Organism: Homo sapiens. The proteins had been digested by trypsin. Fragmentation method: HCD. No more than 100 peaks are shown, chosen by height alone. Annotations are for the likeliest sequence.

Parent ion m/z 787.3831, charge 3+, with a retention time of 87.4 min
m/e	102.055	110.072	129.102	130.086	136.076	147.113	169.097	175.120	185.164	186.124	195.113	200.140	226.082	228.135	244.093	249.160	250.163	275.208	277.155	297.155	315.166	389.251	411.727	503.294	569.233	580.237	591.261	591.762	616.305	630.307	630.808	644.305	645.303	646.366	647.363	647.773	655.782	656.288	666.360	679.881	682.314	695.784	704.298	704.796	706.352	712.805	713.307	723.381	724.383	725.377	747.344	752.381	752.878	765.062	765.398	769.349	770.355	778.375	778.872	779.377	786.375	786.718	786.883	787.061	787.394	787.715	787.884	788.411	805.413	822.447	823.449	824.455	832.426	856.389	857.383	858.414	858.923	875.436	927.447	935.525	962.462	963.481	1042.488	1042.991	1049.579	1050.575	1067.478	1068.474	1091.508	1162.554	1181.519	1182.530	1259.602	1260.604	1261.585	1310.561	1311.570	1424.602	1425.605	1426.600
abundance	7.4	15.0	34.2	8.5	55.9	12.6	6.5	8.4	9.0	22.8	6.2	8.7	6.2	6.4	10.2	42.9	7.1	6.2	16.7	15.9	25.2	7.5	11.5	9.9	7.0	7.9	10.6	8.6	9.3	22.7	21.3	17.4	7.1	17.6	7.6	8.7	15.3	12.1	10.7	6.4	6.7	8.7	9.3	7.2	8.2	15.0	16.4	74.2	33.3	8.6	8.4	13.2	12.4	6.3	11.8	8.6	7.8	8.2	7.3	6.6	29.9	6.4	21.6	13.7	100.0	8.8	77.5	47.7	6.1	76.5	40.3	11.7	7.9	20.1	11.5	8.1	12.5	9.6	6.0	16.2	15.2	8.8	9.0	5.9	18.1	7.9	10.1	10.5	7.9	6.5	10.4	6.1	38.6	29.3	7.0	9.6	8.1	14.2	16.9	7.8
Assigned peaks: 147.11 [y1] | 275.21 [y2] | 389.25 [y3] | 503.29 [y4] | 666.36 [y5] | 723.38 [y6] | 822.45 [y7] | 411.73 [y7++] | 935.53 [y8] | 1049.58 [y9] | 752.38 [y13++] | 858.41 [y15++] | 277.16 [b2] | 644.31 [b5] | 856.39 [b7] | 1067.48 [b9] | 1181.52 [b10] | 591.26 [b10++] | 1310.56 [b11] | 655.78 [b11++] | 1424.60 [b12] | 712.81 [b12++] | 769.35 [b13++] | 129.10 [y1-H2O] | 130.09 [y1-NH3] | 706.35 [y6-NH3] | 805.41 [y7-NH3] | 704.30 [b12-NH3++] | 249.16 [a2] | 616.31 [a5] | 200.14 [NI-CO internal] | 226.08 [NE-H2O internal] | 228.14 [NI internal] | 244.09 [NE internal] | 569.23 [PNNEN internal] | 682.31 [PNNENI internal] | 102.06 [Imm-E] | 110.07 [Imm-H] | 136.08 [Imm-Y] | 250.16 [a2 iso1] | 591.76 [b10++ iso1] | 645.30 [b5 iso1] | 656.29 [b11++ iso1] | 704.80 [b12-NH3++ iso1] | 713.31 [b12++ iso1] | 724.38 [y6 iso1] | 752.88 [y13++ iso1] | 823.45 [y7 iso1] | 824.46 [y7 iso2] | 1050.58 [y9 iso1] | 1068.47 [b9 iso1] | 1182.53 [b10 iso1] | 1311.57 [b11 iso1] | 1425.61 [b12 iso1] | 1426.60 [b12 iso2]
Interpretation: YLTEHPDPNNENIVGYNNKK as its M+1 isotope (90%)
Elemental formula: C103H155N29O35
Intensity explained: 54%
Backbone bonds with an ion: 14 of 19
Protein match: Pre-mRNA-processing-splicing factor 8 (PRPF8, Q6P2Q9)
Species: Homo sapiens